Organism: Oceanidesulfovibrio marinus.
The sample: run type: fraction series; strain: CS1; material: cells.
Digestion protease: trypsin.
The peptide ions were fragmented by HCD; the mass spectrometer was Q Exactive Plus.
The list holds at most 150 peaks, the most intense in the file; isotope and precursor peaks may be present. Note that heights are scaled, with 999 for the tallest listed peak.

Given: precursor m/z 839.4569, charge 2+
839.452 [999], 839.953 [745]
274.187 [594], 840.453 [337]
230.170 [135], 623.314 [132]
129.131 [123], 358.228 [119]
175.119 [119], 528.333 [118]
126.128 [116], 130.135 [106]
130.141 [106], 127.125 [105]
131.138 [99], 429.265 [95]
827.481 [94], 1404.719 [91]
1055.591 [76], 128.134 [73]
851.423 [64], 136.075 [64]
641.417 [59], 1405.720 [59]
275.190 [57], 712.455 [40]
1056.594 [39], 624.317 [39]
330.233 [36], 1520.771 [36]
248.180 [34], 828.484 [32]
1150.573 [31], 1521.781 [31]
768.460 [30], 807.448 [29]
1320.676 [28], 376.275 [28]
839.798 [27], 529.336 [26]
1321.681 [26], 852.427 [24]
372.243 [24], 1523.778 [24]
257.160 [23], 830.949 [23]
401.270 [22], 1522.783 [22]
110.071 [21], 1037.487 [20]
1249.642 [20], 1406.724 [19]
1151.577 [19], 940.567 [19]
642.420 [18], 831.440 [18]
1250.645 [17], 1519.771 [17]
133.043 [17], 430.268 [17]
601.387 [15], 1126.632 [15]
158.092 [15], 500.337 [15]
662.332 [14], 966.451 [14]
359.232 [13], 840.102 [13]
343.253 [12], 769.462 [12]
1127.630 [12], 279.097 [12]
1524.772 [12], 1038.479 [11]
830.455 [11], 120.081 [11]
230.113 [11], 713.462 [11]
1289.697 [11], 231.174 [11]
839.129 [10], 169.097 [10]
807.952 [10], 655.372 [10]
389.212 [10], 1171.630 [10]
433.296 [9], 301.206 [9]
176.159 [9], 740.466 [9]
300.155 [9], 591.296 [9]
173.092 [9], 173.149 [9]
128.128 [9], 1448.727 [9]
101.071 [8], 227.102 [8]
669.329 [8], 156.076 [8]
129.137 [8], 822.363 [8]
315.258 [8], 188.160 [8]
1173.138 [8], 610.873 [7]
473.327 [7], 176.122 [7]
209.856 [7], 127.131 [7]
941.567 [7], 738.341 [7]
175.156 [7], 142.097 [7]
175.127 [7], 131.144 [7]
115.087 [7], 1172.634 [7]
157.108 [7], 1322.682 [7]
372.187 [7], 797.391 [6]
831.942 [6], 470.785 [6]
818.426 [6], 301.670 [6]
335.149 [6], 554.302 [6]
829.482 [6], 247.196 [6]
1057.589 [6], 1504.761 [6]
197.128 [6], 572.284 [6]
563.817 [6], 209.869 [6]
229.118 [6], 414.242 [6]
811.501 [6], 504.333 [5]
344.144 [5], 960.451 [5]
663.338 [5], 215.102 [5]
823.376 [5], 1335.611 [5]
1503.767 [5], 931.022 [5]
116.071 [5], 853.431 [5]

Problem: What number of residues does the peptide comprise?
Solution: A total of 13 residues.

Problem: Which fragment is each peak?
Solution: imm. Q at 101.071, reporter ion at 126.128, reporter ion at 127.125, reporter ion at 127.131, reporter ion at 128.128, reporter ion at 128.134, reporter ion at 129.131, reporter ion at 129.137, reporter ion at 130.135, reporter ion at 130.141, reporter ion at 131.138, reporter ion at 131.144, imm. Y at 136.075, y1-H2O at 157.108, y1-NH3 at 158.092, y1 at 175.119, y1 isotope at 176.122, internal DV at 215.102, internal DI at 229.118, cleaved tag at 230.170, cleaved tag isotope at 231.174, y2-NH3 at 257.160, y2 at 274.187, y2 isotope at 275.190, internal YD at 279.097, internal LAD at 300.155, a1 at 330.233, internal DID at 344.144, b1 at 358.228, b1 isotope at 359.232, y3-NH3 at 372.187, y3 at 389.212, a2 at 401.270, b2 at 429.265, b2 isotope at 430.268, a3 at 500.337, b3 at 528.333, b3 isotope at 529.336, y5 at 623.314, y5 isotope at 624.317, b4 at 641.417, b4 isotope at 642.420, b5 at 712.455, b5 isotope at 713.462, y6 at 738.341, b6 at 827.481, b6 isotope at 828.484, b6 2nd isotope at 829.482, parent-H2O^2 at 830.455, parent^2 at 839.452, parent^2 isotope at 839.953, parent^2 2nd isotope at 840.453, y7 at 851.423, y7 isotope at 852.427, y7 2nd isotope at 853.431, b7 at 940.567, b7 isotope at 941.567, y8 at 966.451, y9 at 1037.487, b8 at 1055.591, b8 isotope at 1056.594, b8 2nd isotope at 1057.589, b9 at 1126.632, b9 isotope at 1127.630, y10 at 1150.573, y10 isotope at 1151.577, y11 at 1249.642, y11 isotope at 1250.645, b10 at 1289.697, y12 at 1320.676, y12 isotope at 1321.681, y12 2nd isotope at 1322.682, b11 at 1404.719, b11 isotope at 1405.720, b11 2nd isotope at 1406.724

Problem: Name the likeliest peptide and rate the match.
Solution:
  (tmt)-QAVLADIDAYDVR (prob. 0.99)

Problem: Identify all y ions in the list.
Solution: y1, y2, y3, y5, y6, y7, y8, y9, y10, y11 and y12.

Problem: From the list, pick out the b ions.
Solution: b1, b2, b3, b4, b5, b6, b7, b8, b9, b10 and b11.